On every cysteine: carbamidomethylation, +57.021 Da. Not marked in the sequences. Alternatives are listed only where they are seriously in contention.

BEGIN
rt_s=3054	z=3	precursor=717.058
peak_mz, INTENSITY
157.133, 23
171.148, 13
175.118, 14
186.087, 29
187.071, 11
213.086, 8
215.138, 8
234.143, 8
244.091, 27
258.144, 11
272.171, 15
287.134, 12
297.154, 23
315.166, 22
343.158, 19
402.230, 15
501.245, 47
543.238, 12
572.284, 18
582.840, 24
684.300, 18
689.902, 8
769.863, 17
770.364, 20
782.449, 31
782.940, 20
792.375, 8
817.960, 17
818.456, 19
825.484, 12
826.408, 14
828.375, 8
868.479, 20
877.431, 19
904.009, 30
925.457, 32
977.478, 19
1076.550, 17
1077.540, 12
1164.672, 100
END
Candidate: ADGVATAGQTLPIEGRPLPASK (99%)
Modifications: none
Chemical formula: C93H157N27O31
Explained intensity: 52%
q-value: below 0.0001
Protein's organism: Nasonia vitripennis
Fragment matches: 234.143 is y2 | 402.230 is y4 | 825.484 is y8 | 1164.672 is y11 | 582.840 is y11(2+) | 689.902 is y13(2+) | 782.449 is y15(2+) | 817.960 is y16(2+) | 868.479 is y17(2+) | 904.009 is y18(2+) | 187.071 is b2 | 244.091 is b3 | 343.158 is b4 | 315.166 is a4 | 186.087 is int(GQ) | 215.138 is int(TL) | 287.134 is int(GQT) | 818.456 is y16(2+)+i

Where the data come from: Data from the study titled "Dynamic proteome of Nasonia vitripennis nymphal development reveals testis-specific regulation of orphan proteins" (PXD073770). The sample was obtained from Nasonia vitripennis. The proteins underwent trypsin digestion. Analysis was carried out on Q Exactive HF.